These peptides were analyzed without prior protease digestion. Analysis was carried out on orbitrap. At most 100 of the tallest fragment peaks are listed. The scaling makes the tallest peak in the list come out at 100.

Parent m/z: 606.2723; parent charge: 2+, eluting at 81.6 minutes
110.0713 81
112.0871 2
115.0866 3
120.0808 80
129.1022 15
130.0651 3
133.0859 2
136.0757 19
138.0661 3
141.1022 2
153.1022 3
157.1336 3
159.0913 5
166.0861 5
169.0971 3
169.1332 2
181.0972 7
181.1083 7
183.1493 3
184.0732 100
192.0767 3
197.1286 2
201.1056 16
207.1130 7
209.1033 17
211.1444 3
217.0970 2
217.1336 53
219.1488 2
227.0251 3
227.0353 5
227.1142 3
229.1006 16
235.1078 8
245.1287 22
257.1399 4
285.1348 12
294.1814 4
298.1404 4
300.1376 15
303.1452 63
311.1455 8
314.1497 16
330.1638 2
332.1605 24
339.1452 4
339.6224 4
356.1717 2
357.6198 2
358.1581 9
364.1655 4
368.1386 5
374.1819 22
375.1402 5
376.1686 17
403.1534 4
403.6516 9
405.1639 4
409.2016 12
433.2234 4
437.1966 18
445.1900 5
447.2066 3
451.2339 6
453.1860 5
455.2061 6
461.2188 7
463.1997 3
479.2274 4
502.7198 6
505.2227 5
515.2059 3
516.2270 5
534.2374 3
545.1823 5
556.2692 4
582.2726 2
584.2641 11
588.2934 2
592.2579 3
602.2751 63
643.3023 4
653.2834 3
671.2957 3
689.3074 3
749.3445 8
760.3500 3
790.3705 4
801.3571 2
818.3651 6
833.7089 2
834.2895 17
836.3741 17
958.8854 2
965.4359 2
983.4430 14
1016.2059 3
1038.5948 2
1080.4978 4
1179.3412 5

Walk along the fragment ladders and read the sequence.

Given a precursor m/z of 606.2723 and a charge of 2+, the neutral mass equals 1210.530 Da.

In the y series, reading runs from the C-terminus and begins at water plus a proton (19.018):
y1 166.0861: +147.0683 = F
y2 303.1452: +137.0591 = H
y3 374.1819: +71.0367 = A
y4 505.2227: +131.0408 = M
y5 602.2751: +97.0524 = P
y6 749.3445: +147.0694 = F
y7 836.3741: +87.0296 = S
y8 983.4430: +147.0689 = F
y9 1080.4978: +97.0548 = P
Remainder from the last y ion to MH+: 131.04 = M

b series read N-terminus first; origin at a proton (1.007):
b2 229.1006: +228.0933 = a gap, perhaps D + L/I, or E + V, or M + P, or N + N
b3 376.1686: +147.0680 = F
b4 463.1997: +87.0311 = S

Matched to MPFSFPMAHF, 1210.530 Da calc.

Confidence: 99%
Labelled peaks:
imm H 110.0713
imm F 120.0808
y1 166.0861
int. AH-CO 181.1083
a2 201.1056
int. FS-CO 207.1130
int. AH 209.1033
int. FS-H2O 217.0970
int. PF-CO 217.1336
b2 229.1006
int. FS 235.1078
int. PF 245.1287
y2-H2O 285.1348
int. PMA 300.1376
y2 303.1452
int. PFS-H2O 314.1497
int. PFS 332.1605
y3-H2O 356.1717
b3-H2O 358.1581
y3 374.1819
b3 376.1686
int. PMAH 437.1966
b4-H2O 445.1900
int. FPMA 447.2066
b4 463.1997
int. PFSF 479.2274
y4 505.2227
b5-H2O 592.2579
y5 602.2751
b6-H2O 689.3074
y6 749.3445
y7-H2O 818.3651
y7 836.3741
y8-H2O 965.4359
y8 983.4430
y9 1080.4978